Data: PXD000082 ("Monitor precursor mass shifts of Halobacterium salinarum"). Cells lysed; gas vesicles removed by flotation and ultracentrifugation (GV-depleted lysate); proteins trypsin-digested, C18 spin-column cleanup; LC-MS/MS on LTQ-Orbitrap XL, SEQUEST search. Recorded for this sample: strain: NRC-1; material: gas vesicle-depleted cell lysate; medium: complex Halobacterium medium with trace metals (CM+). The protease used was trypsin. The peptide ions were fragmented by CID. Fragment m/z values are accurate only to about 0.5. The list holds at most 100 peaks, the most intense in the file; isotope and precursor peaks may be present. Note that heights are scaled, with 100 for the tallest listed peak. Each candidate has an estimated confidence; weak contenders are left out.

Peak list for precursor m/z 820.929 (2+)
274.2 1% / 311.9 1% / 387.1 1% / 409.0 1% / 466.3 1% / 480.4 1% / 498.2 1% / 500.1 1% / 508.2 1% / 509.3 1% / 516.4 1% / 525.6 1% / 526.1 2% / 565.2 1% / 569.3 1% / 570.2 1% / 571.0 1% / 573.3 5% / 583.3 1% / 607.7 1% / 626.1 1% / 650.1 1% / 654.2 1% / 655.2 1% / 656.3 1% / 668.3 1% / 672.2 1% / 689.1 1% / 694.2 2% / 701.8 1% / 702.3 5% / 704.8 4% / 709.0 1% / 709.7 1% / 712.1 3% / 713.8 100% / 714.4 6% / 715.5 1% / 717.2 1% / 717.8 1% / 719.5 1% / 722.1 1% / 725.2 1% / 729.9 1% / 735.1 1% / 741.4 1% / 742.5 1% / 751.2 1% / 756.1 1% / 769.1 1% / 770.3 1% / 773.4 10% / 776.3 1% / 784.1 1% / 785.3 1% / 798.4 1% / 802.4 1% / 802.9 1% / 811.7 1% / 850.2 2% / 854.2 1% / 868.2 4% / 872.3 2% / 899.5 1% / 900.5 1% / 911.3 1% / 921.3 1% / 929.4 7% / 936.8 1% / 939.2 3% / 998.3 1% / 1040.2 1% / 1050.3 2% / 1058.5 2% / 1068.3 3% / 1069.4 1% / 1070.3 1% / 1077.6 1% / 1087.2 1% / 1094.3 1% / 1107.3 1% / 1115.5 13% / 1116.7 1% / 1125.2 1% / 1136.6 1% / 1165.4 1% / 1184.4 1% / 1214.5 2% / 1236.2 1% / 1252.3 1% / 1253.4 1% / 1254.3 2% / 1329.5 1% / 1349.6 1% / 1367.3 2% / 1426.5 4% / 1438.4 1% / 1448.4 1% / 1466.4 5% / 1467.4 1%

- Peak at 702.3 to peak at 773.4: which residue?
  Peak-to-peak difference 71.1; matches alanine (A), residue mass 71.0.

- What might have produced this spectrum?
  TLPDVGEGVAEGELVR (0.99)

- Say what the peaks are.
  573.3 is y_5+, 702.3 is y_6+, 773.4 is y_7+, 929.4 is y_9+, 1058.5 is y_10+, 1115.5 is y_11+, 1426.5 is y_14+, 713.8 is y_14++, 526.1 is b_5+, 712.1 is b_7+, 868.2 is b_9+, 939.2 is b_10+, 1068.3 is b_11+, 1254.3 is b_13+, 1466.4 is b_15+, 704.8 is y_14-H2O++, 850.2 is b_9-H2O+, 1069.4 is b_11+ 13C, 1116.7 is y_11+ 13C, 1467.4 is b_15+ 13C

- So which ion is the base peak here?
  What appears at m/z 713.8 is y_14++, namely the last 14 residues (PDVGEGVAEGELVR), charge 2+.

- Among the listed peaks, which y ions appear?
  y5, y6, y7, y9, y10, y11 and y14.